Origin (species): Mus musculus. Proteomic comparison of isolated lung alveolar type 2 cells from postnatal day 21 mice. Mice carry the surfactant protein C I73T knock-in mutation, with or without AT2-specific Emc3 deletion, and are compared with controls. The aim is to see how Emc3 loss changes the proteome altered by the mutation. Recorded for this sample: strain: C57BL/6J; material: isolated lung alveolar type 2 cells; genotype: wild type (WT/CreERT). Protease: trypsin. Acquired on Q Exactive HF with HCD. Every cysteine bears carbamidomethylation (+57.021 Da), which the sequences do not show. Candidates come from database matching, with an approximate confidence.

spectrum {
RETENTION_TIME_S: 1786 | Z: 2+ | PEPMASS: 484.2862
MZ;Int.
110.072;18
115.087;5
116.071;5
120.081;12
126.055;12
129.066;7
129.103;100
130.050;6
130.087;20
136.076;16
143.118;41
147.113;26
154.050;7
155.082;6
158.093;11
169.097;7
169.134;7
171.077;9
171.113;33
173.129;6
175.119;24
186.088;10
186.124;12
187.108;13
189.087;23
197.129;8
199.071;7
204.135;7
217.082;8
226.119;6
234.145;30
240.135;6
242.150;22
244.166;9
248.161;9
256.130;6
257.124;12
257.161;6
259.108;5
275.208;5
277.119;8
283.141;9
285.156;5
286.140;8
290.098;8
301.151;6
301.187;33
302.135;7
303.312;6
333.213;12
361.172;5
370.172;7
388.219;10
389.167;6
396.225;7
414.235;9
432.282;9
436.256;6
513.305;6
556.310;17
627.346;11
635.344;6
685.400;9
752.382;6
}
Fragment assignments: 147.113 [y1 +K]; 204.135 [y2 +G]; 301.187 [y3 +P]; 388.219 [y4 +S]; 556.310 [y6 +PA]; 627.346 [y7 +A]; 171.113 [b2 +GL]; 242.150 [b3 +A]; 129.103 [y1-H2O]; 130.087 [y1-NH3]; 186.124 [y2-H2O]; 187.108 [y2-NH3]; 143.118 [a2]; 240.135 [int. APA]; 256.130 [int. PAS]
First choice: GLAVAPASPGK
Match probability: 0.99
Modified residues: none
Molecular formula: C43H74N12O13
Theoretical neutral mass: 966.5498 Da
Error: +8.3 ppm
Explained intensity: 44%
Backbone bonds with an ion: 8 of 10
Probable co-eluting peptide: DGKLVSESSDVVSK [z=3] - 234.145 [y2]; 301.151 [b3]; 333.213 [y3]; 414.235 [b4]; 432.282 [y4]; 513.305 [b5]